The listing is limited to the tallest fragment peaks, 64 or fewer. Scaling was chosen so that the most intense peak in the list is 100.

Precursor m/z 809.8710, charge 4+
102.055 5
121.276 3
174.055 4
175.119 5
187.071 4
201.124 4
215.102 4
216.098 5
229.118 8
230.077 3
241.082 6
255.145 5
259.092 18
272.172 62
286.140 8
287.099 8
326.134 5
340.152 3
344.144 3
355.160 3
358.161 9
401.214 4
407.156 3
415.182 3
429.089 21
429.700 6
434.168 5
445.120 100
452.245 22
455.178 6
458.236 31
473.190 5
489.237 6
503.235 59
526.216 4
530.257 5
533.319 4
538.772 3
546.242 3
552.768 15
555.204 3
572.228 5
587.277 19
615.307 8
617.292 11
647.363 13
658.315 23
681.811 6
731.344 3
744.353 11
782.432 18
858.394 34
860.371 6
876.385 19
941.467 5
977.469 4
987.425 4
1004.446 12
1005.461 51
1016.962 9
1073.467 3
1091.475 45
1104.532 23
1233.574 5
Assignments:
175.119 y1 +R
272.172 y2 +P
401.214 y3 +E
458.236 y4 +G
587.277 y5 +E
658.315 y6 +A
876.385 y7 +W(+31.99)
1004.446 y8 +Q
1091.475 y9 +S
546.242 y9²⁺
452.245 b1 +(+304.21)-M(+15.99)
615.307 b2 +Y
744.353 b3 +E
858.394 b4 +N
1005.461 b5 +F
1104.532 b6 +V
1233.574 b7 +E
255.145 y2-NH3
1073.467 y9-H2O
941.467 b5-CH4SO
977.469 a5
187.071 DA internal
201.124 IS internal
215.102 VD internal
216.098 SQ internal
229.118 VE internal
230.077 DN internal
241.082 EE-H2O internal
259.092 EE internal
286.140 VDA internal
287.099 DNG internal
326.134 EVD-H2O internal
340.152 VEE-H2O internal
344.144 EVD internal
358.161 VEE internal
407.156 YEN internal
415.182 EVDA internal
434.168 SQW(+31.99) internal
473.190 EEVD internal
102.055 immonium E
Rank 1: (+304.21)-M(+15.99)YENFVEEVDAVDNGISQW(+31.99)AEGEPR (highly likely, 90%)
PTMs: an iTRAQ 8-plex tag on the N-terminus, oxidation on M1 and dioxidation on W19; Formula: C132[13C]7H206N35[15N]O51S; Calculated monoisotopic mass: 3235.4559 Da; Precursor mass error: -0.3 ppm; Share of listed intensity explained: 61%; Bonds covered: 16 of 24; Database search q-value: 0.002; Source protein: MYG1 exonuclease (Myg1, Q641W2); Location: 164-188; Neutral mass: 3235.455 Da; Residues the ladder does not order: E8-I16

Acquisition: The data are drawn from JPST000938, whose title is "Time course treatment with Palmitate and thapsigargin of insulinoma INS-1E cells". Taxon: Rattus rattus. Conditions of this sample: material: INS-1E insulinoma cells; strain: INS-1E. Protease: trypsin. Recorded with HCD fragmentation (instrument: LTQ Orbitrap Velos).